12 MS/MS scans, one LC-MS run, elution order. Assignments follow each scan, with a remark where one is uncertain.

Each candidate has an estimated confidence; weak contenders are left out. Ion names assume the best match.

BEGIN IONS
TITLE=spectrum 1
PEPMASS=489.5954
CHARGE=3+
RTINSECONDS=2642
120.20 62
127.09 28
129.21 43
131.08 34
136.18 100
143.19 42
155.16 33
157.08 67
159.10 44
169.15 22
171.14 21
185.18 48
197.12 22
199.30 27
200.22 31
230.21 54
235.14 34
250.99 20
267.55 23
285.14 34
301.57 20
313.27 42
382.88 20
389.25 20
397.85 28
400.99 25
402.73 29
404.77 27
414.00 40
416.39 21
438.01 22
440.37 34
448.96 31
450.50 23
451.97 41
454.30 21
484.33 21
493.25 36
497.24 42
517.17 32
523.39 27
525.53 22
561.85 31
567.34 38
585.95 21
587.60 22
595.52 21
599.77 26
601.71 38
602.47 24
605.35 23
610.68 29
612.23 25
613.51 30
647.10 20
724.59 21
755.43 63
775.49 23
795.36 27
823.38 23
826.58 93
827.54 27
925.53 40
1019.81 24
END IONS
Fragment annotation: 484.33 is y4+ | 755.43 is y7+ +SAI | 826.58 is y8+ +A | 414.00 is y8++ | 925.53 is y9+ +V | 159.10 is b2+ +TG | 230.21 is b3+ +A | 647.10 is b15++ | 404.77 is y8-H2O++ | 454.30 is y9-H2O++ | 131.08 is a2+ | 827.54 is y8+ isotope
Candidate peptides:
1. TGAAGALVASAIHDGR (75%)
Observed mass: 1465.764 Da

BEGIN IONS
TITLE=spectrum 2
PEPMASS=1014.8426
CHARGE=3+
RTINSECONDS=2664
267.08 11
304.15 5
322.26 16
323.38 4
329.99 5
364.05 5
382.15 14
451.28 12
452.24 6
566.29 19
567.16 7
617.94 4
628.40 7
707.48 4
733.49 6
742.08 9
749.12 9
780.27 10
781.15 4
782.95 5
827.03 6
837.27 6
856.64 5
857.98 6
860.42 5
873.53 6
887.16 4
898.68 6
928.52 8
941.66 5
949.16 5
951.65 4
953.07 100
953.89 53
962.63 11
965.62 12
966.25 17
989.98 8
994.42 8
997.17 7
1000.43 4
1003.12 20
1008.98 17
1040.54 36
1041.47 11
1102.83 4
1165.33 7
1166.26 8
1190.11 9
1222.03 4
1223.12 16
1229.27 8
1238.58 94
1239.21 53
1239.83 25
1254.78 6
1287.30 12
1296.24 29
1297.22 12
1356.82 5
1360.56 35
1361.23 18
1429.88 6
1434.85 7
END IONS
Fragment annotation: 997.17 is y20++ | 1040.54 is y21++ +S | 1238.58 is y25++ | 1296.24 is y26++ +D | 1360.56 is y27++ +E | 953.07 is y28+++ +H | 322.26 is b3+ +ALH | 451.28 is b4+ +E | 566.29 is b5+ +D | 966.25 is b28+++ | 1287.30 is y26-H2O++ | 304.15 is b3-H2O+ | 827.03 is b16-H2O++ | 962.63 is b18-H2O++ or b9+ | 1190.11 is y24++ or b22++ | 567.16 is b5+ isotope
Candidate peptides:
1. ALHEDPAVESPVRPATRDPQLVGEGASDAG isolated at M+1 (90%)
Mods: none | Monoisotopic mass: 3040.4850 Da | Backbone bonds with an ion: 7 of 29 | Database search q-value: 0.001 | Observed mass: 3041.506 Da (M+1 peak) | Order not shown by the fragments: A1-L2, P6-E9, P11-D28, A29-G30

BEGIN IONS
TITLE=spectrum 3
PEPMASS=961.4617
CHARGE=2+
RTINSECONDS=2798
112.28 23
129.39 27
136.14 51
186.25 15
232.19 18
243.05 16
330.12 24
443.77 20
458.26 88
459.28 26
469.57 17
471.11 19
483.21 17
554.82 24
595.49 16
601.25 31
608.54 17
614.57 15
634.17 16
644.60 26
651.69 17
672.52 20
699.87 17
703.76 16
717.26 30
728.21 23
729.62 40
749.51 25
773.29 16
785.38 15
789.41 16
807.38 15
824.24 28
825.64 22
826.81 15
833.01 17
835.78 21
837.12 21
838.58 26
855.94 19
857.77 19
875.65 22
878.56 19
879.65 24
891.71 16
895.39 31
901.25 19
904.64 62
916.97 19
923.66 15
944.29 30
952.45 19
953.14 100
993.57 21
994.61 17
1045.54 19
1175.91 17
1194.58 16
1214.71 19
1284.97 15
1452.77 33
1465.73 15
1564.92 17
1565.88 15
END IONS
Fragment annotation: no ion series assigned
Candidate peptides: no reliable match
Observed mass: 1920.909 Da

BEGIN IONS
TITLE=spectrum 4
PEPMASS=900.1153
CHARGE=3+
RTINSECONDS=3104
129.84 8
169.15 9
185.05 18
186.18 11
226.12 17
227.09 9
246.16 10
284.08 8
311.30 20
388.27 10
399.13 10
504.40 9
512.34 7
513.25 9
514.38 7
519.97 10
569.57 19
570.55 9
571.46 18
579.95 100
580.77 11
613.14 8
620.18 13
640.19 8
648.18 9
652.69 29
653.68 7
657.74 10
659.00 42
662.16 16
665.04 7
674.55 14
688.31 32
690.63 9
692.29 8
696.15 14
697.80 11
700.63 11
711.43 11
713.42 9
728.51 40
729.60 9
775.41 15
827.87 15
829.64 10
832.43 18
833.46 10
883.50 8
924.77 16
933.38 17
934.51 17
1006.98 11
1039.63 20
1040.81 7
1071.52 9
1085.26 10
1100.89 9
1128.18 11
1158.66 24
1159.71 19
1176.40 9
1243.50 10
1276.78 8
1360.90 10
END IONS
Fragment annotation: 246.16 is y2+ +AR | 688.31 is y6+ | 775.41 is y7+ +S | 388.27 is y7++ | 832.43 is y8+ +G | 933.38 is y9+ +T | 1158.66 is y11+ +PQ | 579.95 is y11++ | 399.13 is b3+ +IRE | 728.51 is b6+ +SEL | 924.77 is b8+ +PV | 1039.63 is b9+ +N[Deamidated] | 883.50 is b16++ | 711.43 is b6-NH3+ | 662.16 is b12-H2O++ | 729.60 is b6+ isotope | 833.46 is y8+ isotope | 1040.81 is b9+ isotope | 1159.71 is y11+ isotope
Candidate peptides:
1. IRESELPVN[Deamidated]VTTAEPQTGSPETDAR (70%)
2. IRESELPVNVTTAEPQTGSPETDAR isolated at M+1 (25%)
Observed mass: 2697.324 Da

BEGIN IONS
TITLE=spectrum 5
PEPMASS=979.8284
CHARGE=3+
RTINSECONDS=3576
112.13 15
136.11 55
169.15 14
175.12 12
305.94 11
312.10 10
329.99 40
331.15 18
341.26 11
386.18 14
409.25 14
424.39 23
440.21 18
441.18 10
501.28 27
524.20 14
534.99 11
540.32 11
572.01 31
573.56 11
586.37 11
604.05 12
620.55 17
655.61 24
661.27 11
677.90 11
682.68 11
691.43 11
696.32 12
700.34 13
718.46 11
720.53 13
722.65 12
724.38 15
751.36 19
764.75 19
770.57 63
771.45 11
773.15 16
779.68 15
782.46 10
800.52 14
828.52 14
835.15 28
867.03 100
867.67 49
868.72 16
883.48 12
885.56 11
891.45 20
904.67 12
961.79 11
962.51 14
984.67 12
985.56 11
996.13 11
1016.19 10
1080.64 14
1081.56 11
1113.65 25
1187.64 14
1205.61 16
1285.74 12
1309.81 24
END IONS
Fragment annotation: 175.12 is y1+ +R | 770.57 is y7+ | 883.48 is y8+ +L | 984.67 is y9+ +T | 1113.65 is y10+ +E | 1309.81 is y12+ +PV | 867.03 is y17++ | 1205.61 is b12+ | 700.34 is b14++ +PP | 779.68 is b16++ +TG | 1187.64 is b12-H2O+ | 1285.74 is b13-NH3+ | 771.45 is y7+ isotope
Candidate peptides:
1. SQGPN[Deamidated]HQGPVTTPPTGAPVETLPENIAAR (50%)
2. SQ[Deamidated]GPNHQGPVTTPPTGAPVETLPENIAAR (25%)
3. SQGPNHQ[Deamidated]GPVTTPPTGAPVETLPENIAAR (10%)
Observed mass: 2936.463 Da

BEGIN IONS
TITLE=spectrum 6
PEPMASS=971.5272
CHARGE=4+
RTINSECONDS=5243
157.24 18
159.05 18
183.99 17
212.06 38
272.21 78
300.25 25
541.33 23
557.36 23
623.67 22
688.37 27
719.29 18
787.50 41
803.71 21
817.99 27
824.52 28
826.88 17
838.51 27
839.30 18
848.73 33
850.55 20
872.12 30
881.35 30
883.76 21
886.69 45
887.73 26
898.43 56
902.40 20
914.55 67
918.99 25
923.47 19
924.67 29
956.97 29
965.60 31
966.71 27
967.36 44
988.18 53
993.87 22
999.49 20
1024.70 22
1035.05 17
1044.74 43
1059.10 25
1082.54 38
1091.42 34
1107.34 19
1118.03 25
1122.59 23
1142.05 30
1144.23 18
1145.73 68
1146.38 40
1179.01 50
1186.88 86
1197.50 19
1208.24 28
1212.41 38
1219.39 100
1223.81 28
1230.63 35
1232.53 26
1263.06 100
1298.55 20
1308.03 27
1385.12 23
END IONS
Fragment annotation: 688.37 is y6+ | 787.50 is y7+ +V | 886.69 is y8+ +V | 902.40 is y24+++ | 1082.54 is y29+++ | 838.51 is b8+ | 1179.01 is b11+ +LRA | 1186.88 is b21++ | 881.35 is b24+++ +VLG | 1223.81 is y11-H2O+ | 887.73 is y8+ isotope
Candidate peptides:
1. NNPQALAELRAPLFEEKVVDHVLGQVQVVEEPVSK isolated at M+1 (90%)
Mods: none | Monoisotopic mass: 3881.0687 Da | Backbone bonds with an ion: 8 of 34 | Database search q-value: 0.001 | Observed mass: 3882.080 Da (M+1 peak) | Order not shown by the fragments: N1-L6, A7-E8, L9-A11, P12-H21, V22-G24, Q25-Q27, E30-K35

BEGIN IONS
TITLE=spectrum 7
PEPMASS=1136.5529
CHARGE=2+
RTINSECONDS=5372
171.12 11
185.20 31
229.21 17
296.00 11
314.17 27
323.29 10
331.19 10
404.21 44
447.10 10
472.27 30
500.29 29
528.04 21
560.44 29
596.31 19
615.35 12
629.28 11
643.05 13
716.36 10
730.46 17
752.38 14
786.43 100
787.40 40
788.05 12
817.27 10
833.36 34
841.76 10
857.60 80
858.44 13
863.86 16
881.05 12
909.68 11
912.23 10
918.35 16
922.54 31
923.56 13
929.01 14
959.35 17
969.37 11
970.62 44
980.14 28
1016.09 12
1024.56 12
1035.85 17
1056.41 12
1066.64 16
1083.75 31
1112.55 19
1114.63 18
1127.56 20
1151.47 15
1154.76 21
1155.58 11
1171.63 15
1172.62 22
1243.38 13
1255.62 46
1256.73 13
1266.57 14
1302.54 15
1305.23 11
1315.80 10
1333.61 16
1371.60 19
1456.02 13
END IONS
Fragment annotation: 404.21 is y4+ | 560.44 is y6+ +GV | 786.43 is y8+ +PE | 857.60 is y9+ +A | 970.62 is y10+ +L | 1083.75 is y11+ +I | 1154.76 is y12+ +A | 1255.62 is y13+ +T | 1456.02 is y15+ +TV | 980.14 is y19++ | 185.20 is b2+ +SP | 314.17 is b3+ +E | 500.29 is b4+ +W | 615.35 is b5+ +N[Deamidated] | 817.27 is b7+ +SD | 918.35 is b8+ +T | 1302.54 is b12+ | 1066.64 is y11-NH3+ | 1171.63 is b11-H2O+ | 1172.62 is b11-NH3+ | 472.27 is a4+ | 1127.56 is p-H2O++ | 787.40 is y8+ isotope | 858.44 is y9+ isotope | 1155.58 is y12+ isotope | 1256.73 is y13+ isotope
Candidate peptides:
1. SPEWN[Deamidated]SDTVTAILAPEGVDAAK (98%)
Mods: deamidation on N5 | Monoisotopic mass: 2271.0907 Da | Backbone bonds with an ion: 14 of 21 | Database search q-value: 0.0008 | Observed mass: 2271.091 Da | Order not shown by the fragments: S1-P2, S6-D7, P15-E16, G17-V18, D19-K22

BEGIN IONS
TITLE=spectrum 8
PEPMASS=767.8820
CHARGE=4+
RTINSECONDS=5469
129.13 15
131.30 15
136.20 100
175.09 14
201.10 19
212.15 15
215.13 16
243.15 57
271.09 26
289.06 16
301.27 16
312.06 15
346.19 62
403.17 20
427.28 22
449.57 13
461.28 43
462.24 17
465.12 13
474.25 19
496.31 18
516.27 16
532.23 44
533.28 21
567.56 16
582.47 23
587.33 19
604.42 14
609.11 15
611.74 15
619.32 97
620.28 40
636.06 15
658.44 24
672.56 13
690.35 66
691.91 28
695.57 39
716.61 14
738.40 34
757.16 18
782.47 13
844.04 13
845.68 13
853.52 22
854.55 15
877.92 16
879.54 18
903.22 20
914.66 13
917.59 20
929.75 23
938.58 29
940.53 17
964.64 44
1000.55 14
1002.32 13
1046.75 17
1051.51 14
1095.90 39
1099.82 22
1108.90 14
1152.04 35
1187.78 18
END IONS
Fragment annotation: 175.09 is y1+ +R | 289.06 is y3+ +GG | 346.19 is y4+ +G | 461.28 is y5+ +N[Deamidated] | 532.23 is y6+ +A | 619.32 is y7+ +S | 690.35 is y8+ +A | 853.52 is y9+ +Y | 427.28 is y9++ | 940.53 is y10+ +S | 903.22 is y19++ | 938.58 is y20++ +A | 1095.90 is y23++ +AQD | 1152.04 is y24++ +I | 1187.78 is y25++ +A | 271.09 is b4+ | 582.47 is b7+ +PTL | 695.57 is b8+ +I | 879.54 is b10+ +AI | 1108.90 is b24++ | 215.13 is y2-NH3+ | 914.66 is b20-H2O++ | 1099.82 is b24-H2O++ | 738.40 is y15++ or a9+ | 136.20 is imm. Y | 462.24 is y5+ isotope | 620.28 is y7+ isotope | 854.55 is y9+ isotope
Candidate peptides:
1. GGGVPTLIAIAQDASGNAHDLGLSYASAN[Deamidated]GGGR (99%)
Mods: deamidation on N29 | Monoisotopic mass: 3067.4959 Da | Backbone bonds with an ion: 16 of 32 | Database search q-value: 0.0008 | Observed mass: 3067.499 Da | Order not shown by the fragments: G1-V4, P5-L7, A11-D13, S15-L23

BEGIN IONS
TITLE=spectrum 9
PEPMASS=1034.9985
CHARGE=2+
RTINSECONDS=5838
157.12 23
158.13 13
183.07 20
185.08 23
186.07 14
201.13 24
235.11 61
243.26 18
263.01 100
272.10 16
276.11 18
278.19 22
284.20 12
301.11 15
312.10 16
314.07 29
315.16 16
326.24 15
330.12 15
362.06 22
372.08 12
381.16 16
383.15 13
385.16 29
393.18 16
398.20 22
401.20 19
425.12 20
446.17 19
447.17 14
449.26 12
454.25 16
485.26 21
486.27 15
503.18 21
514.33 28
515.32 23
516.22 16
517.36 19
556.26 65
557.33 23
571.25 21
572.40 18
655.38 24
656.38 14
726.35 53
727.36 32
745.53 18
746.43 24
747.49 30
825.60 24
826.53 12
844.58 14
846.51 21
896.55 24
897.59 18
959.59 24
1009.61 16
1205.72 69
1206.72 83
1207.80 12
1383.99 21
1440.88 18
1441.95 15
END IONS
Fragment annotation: 278.19 is y2+ +MK | 393.18 is y3+ +D | 556.26 is y4+ +Y | 655.38 is y5+ +V | 726.35 is y6+ +A | 896.55 is y8+ +AV | 1009.61 is y9+ +L | 1205.72 is y11+ +PV | 263.01 is b2+ +DF | 362.06 is b3+ +V | 449.26 is b4+ +S | 235.11 is a2+ | 557.33 is y4+ isotope | 727.36 is y6+ isotope
Candidate peptides:
1. DFVSDN[Deamidated]GQPVLAVAVYDMK (90%)
Mods: deamidation on N6 | Monoisotopic mass: 2067.9823 Da | Backbone bonds with an ion: 11 of 18 | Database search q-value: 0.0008 | Observed mass: 2067.982 Da | Order not shown by the fragments: D1-F2, D5-Q8, P9-V10, A12-V13, M18-K19

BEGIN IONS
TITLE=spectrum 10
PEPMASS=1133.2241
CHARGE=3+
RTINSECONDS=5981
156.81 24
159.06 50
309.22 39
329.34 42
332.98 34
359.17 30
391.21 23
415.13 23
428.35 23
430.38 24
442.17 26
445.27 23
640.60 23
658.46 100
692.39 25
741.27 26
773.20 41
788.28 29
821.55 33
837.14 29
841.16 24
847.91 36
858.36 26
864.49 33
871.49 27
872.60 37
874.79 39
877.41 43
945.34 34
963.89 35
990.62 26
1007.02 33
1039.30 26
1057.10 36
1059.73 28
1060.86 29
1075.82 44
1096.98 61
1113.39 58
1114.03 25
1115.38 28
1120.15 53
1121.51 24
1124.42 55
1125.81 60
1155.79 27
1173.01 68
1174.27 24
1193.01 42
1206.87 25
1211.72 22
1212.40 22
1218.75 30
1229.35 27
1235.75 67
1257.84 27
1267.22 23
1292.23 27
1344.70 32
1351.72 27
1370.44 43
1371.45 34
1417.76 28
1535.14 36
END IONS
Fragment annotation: 773.20 is y7+ | 872.60 is y8+ +V | 1417.76 is y12+ | 1096.98 is y19++ | 1211.72 is y21++ +DD | 1535.14 is y27++ | 329.34 is b3+ +AAW | 442.17 is b4+ +L | 990.62 is b18++ | 1113.39 is b20++ +FV | 1206.87 is b21++ +W | 430.38 is y4-H2O+ | 1039.30 is y18-H2O++ | 658.46 is y6+ or b6+ | 1370.44 is y24++ or b24++ | 159.06 is imm. W
Candidate peptides:
1. AAWLSEETSDDPVRLGHDFVWIVDPIDGTR isolated at M+1 (90%)
Mods: none | Monoisotopic mass: 3395.6422 Da | Backbone bonds with an ion: 9 of 29 | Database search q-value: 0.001 | Observed mass: 3396.650 Da (M+1 peak) | Order not shown by the fragments: A1-W3, S5-S9, P12-D18, F19-V20, D24-R30

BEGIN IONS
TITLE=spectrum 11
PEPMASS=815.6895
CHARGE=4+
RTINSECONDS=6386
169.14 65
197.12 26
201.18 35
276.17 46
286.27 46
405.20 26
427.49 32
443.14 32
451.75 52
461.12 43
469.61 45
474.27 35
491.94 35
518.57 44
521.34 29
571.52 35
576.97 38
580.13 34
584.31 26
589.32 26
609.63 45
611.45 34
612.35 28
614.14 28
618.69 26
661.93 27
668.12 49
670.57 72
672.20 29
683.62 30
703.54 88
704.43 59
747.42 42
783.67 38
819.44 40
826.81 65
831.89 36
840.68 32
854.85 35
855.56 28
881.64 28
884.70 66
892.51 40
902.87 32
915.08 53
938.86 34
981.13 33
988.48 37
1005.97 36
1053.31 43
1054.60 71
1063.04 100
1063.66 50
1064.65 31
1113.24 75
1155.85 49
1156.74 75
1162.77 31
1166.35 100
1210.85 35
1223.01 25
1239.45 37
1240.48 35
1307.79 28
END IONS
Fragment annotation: 276.17 is y2+ +TR | 405.20 is y3+ +E | 518.57 is y4+ +L | 703.54 is y6+ +NA | 1155.85 is y10+ | 1005.97 is y17++ | 1063.04 is y18++ +D | 1210.85 is y21++ +PVV | 1239.45 is y22++ +G | 826.81 is y22+++ | 571.52 is b5+ | 286.27 is b5++ | 670.57 is b6+ +V | 783.67 is b7+ +I | 840.68 is b8+ +G | 469.61 is b9++ +P | 1053.31 is b19++ | 1166.35 is b21++ +PE | 1223.01 is b22++ +I | 201.18 is a2+ | 589.32 is y5+ or y15-H2O+++
Candidate peptides:
1. [Carbamyl]-GKITQVIGPVVDVQFDDHLPEILNALETR (85%)
Mods: carbamylation on the N-terminus | Monoisotopic mass: 3258.7248 Da | Backbone bonds with an ion: 14 of 28 | Observed mass: 3258.729 Da | Order not shown by the fragments: G1-Q5, V13-L19, P20-E21, N24-A25, T28-R29

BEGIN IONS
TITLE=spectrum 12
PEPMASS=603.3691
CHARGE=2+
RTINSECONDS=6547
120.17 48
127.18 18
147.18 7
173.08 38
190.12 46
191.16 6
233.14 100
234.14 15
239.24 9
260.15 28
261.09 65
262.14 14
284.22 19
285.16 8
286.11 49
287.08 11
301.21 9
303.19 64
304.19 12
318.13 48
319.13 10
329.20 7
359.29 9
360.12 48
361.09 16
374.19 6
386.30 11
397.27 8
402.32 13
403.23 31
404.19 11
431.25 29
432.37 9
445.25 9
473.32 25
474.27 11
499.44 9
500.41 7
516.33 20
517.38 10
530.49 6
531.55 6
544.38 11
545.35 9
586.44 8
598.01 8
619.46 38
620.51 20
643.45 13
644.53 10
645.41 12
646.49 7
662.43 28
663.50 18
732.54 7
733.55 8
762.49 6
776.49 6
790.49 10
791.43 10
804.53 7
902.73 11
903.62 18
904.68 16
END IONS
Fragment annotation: no ion series assigned
Candidate peptides: no reliable match
Observed mass: 1204.724 Da

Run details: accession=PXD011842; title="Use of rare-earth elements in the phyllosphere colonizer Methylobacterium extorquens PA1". Sample from Methylorubrum extorquens PA1. Conditions of this sample: strain: PA1; material: bacterial cells. The protease here was trypsin. Fragment spectra were generated by HCD and measured on Orbitrap Fusion. Fragments were measured at unit resolution, so match them within 0.5 m/z.